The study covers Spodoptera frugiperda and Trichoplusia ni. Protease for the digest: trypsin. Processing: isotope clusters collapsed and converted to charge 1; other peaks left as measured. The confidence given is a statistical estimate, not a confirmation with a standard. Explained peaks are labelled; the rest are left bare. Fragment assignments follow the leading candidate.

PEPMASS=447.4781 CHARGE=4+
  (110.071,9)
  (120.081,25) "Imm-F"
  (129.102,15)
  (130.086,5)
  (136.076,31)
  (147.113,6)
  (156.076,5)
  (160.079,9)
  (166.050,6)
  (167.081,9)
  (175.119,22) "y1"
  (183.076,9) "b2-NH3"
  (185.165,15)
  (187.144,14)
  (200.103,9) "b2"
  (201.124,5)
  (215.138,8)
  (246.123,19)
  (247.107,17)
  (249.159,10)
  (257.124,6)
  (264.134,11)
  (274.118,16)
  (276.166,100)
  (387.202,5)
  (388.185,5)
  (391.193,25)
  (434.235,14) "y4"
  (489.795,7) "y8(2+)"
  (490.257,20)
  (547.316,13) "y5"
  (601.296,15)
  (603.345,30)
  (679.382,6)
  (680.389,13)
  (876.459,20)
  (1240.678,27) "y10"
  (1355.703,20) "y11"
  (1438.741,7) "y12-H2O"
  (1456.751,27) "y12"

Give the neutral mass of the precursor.
(m/z − 1.00728) × 4 = 1785.883 Da.

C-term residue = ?
R (arginine).

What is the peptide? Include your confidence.
- AQMTDFDRFKLTSAR [very strong]

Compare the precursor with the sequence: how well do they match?
That is an error of +0.1 ppm, since the calculated m/z is 447.4781.